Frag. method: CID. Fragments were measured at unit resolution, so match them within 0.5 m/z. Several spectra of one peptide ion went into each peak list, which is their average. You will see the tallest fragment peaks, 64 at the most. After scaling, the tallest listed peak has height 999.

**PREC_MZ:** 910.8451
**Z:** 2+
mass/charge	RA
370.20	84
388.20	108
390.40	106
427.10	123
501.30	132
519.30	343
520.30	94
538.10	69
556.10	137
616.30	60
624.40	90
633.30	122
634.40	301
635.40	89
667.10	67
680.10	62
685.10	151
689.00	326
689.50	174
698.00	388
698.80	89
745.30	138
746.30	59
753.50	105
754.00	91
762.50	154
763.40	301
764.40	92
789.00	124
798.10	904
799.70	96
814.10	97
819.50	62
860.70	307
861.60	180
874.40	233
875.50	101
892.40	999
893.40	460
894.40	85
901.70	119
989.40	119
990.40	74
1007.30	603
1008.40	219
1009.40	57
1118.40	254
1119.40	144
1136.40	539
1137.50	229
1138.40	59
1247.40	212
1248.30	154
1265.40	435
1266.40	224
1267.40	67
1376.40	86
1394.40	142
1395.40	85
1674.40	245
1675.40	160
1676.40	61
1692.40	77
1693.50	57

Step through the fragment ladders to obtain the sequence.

Precursor m/z 910.8451 at 2+ works out to 1819.676 Da neutral mass.

For the y series, read from the C-terminus and start from water plus a proton (19.018):
y? 390.40: +371.38 = unidentified residues
y? 519.30: +128.90 = E
y? 634.40: +115.10 = D
y? 763.40: +129.00 = E
y? 892.40: +129.00 = E
y? 1007.30: +114.90 = D
y? 1136.40: +129.10 = E
y? 1265.40: +129.00 = E
y? 1394.40: +129.00 = E
Remaining mass between the last y ion and MH+: 426.28 = unidentified residues

b series, read from the N-terminus, beginning at a proton (1.007):
b? 427.10: +426.09 = unidentified residues
b? 556.10: +129.00 = E
b? 685.10: +129.00 = E
b? 814.10: +129.00 = E
b? 1674.40: +860.30 = unidentified residues
The gap from the last b ion to the whole peptide (MH+, less water) is 128.27, which corresponds to K/Q

Joining the ladders at b 1674.40 and y 390.40: 243.11 = maybe D + K/Q, or E + N, or G + W, or R + S; order not shown

Partial sequence: [gap 426.09]EEEDEEDE[gap 243.11](K/Q).

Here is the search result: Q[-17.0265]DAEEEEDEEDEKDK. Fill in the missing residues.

426.09 Da is Q[-17.0265]DAE, whose residues add up to 426.139.
243.11 Da is KD, whose residues add up to 243.122.
Total: 1819.676 Da calculated, 1819.676 Da from the precursor.

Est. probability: 99%
Fragment matches: 390.40 = y3, 519.30 = y4, 634.40 = y5, 763.40 = y6, 892.40 = y7, 1007.30 = y8, 1136.40 = y9, 1265.40 = y10, 633.30 = y10^2+, 1394.40 = y11, 698.00 = y11^2+, 762.50 = y12^2+, 798.10 = y13^2+, 427.10 = b4, 556.10 = b5, 685.10 = b6, 814.10 = b7, 1674.40 = b14, 501.30 = y4-H2O, 616.30 = y5-H2O, 745.30 = y6-H2O, 874.40 = y7-H2O, 989.40 = y8-H2O, 1118.40 = y9-H2O, 1247.40 = y10-H2O, 624.40 = y10-H2O^2+, 1376.40 = y11-H2O, 789.00 = y13-H2O^2+, 1692.40 = y14-NH3, 538.10 = b5-H2O, 667.10 = b6-H2O, 901.70 = prec-H2O^2+, 520.30 = y4 isotope, 635.40 = y5 isotope, 764.40 = y6 isotope, 875.50 = y7-H2O isotope, 893.40 = y7 isotope, 1008.40 = y8 isotope, 1119.40 = y9-H2O isotope, 1137.50 = y9 isotope, 1248.30 = y10-H2O isotope, 1266.40 = y10 isotope, 1395.40 = y11 isotope, 1675.40 = b14 isotope, 1693.50 = y14-NH3 isotope